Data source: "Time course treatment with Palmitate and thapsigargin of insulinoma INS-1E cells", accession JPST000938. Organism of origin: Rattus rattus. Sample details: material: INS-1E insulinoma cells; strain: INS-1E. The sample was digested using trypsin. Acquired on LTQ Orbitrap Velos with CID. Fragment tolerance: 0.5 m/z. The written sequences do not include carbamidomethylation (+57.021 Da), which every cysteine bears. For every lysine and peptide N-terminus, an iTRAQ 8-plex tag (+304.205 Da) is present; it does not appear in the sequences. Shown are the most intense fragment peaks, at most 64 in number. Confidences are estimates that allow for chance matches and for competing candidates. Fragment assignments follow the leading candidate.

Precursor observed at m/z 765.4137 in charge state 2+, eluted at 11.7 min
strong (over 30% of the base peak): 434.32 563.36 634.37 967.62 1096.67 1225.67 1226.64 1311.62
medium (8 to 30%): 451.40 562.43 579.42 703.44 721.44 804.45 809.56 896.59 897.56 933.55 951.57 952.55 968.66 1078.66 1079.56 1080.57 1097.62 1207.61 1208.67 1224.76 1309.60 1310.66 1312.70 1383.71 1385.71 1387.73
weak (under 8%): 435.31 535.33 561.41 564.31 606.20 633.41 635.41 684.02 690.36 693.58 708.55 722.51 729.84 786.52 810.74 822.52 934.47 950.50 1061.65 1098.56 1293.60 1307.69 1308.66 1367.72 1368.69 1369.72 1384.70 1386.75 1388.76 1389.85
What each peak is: 434.32: b1, 435.31: b1 iso1, 451.40: y1, 535.33: a2, 561.41: y2-18, 562.43: y2-17, 563.36: b2, 564.31: b2 iso1, 579.42: y2, 634.37: b3, 635.41: b3 iso1, 703.44: b4-18, 708.55: y3, 721.44: b4, 722.51: b4 iso1, 804.45: b5-18, 809.56: y4, 810.74: y4 iso1, 822.52: b5, 896.59: y5, 897.56: y5 iso1, 933.55: b6-18, 934.47: b6-18 iso1, 950.50: y6-17, 951.57: b6, 952.55: b6 iso1, 967.62: y6, 968.66: y6 iso1, 1061.65: b7-18, 1078.66: y7-18, 1079.56: b7, 1080.57: b7 iso1, 1096.67: y7, 1097.62: y7 iso1
Best candidate: EEASTEQK, confident
Modifications: only the fixed ones
Calculated monoisotopic mass: 1528.8194 Da
Explained intensity: 57%
Bond coverage: 7 of 7
Stretches of unproven order: none